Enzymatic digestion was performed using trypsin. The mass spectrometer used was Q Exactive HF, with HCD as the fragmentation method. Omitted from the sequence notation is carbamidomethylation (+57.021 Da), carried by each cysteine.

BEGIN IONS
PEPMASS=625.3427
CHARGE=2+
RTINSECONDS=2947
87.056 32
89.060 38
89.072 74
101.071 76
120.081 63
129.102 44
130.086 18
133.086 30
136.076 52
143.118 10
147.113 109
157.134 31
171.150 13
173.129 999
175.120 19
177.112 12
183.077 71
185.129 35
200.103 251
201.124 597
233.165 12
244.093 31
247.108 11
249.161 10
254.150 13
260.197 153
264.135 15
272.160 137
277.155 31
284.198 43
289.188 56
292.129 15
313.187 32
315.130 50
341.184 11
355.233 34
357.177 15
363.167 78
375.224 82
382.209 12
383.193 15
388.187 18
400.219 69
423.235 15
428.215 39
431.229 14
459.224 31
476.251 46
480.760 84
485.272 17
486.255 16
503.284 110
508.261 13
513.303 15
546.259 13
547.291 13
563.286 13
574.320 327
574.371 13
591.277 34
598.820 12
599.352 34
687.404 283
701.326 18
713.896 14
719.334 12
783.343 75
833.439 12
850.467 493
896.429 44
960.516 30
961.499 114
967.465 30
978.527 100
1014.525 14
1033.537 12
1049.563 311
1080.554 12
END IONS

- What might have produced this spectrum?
  SLAQYLAQDLK
Confidence: 0.99

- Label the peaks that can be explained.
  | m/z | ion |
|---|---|
| 101.071 | immonium Q |
| 129.102 | y1-H2O |
| 130.086 | y1-NH3 |
| 136.076 | immonium Y |
| 147.113 | y1 |
| 157.134 | LA-CO internal |
| 173.129 | a2 |
| 185.129 | LA internal |
| 200.103 | AQ internal |
| 201.124 | b2 |
| 244.093 | QD internal |
| 249.161 | YL-CO internal |
| 254.150 | b3-H2O |
| 260.197 | y2 |
| 264.135 | QY-CO internal |
| 272.160 | b3 |
| 277.155 | YL internal |
| 292.129 | QY internal |
| 313.187 | LAQ internal |
| 315.130 | AQD internal |
| 357.177 | QDL internal |
| 363.167 | AQY internal |
| 375.224 | y3 |
| 382.209 | b4-H2O |
| 383.193 | b4-NH3 |
| 400.219 | b4 |
| 428.215 | LAQD internal |
| 476.251 | LAQY internal |
| 480.760 | y8-H2O²⁺ |
| 485.272 | y4-H2O |
| 486.255 | y4-NH3 |
| 503.284 | y4 |
| 546.259 | b5-NH3 |
| 563.286 | b5 |
| 574.320 | y5 |
| 687.404 | y6 |
| 833.439 | y7-NH3 |
| 850.467 | y7 |
| 960.516 | y8-H2O |
| 961.499 | y8-NH3 |
| 978.527 | y8 |
| 1049.563 | y9 |
Likely co-fragmented peptide: GIIAIGAYAMDR, charge 2, m/z 625.83; its peaks: y1 175.120, b3 284.198, b4 355.233, y7 783.343, y8 896.429, y9 967.465, y10 1080.554